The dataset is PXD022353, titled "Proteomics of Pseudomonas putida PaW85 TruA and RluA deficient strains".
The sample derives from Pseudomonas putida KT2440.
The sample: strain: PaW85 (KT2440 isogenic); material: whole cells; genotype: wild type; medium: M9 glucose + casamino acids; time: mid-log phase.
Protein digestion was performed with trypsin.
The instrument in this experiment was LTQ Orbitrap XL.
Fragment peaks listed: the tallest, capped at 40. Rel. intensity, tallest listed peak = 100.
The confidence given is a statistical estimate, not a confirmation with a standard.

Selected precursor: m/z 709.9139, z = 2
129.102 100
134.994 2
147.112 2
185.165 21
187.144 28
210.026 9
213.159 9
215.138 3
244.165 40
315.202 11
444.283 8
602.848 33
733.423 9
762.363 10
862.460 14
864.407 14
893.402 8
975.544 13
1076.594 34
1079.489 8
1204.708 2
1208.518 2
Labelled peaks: 147.112 = y1 +K, 244.165 = y2 +P, 315.202 = y3 +A, 733.423 = y7, 862.460 = y8 +E, 975.544 = y9 +I, 1076.594 = y10 +T, 602.848 = y11++ +K, 215.138 = b2 +TL, 444.283 = b4 +KT, 129.102 = y1-H2O, 187.144 = a2
Sequences that fit:
* TLKTIEGTFIAPK	very strong
Modifications: none; Molecular formula: C66H111N15O19; Monoisotopic mass: 1417.8181 Da; Share of listed intensity explained: 77%; Cleavages seen: 8 of 12; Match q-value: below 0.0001; Protein match: 6,7-dimethyl-8-ribityllumazine synthase (ribH, Q88QH6); Protein positions: 2-14; Protein's organism: Pseudomonas putida; Neutral mass: 1417.813 Da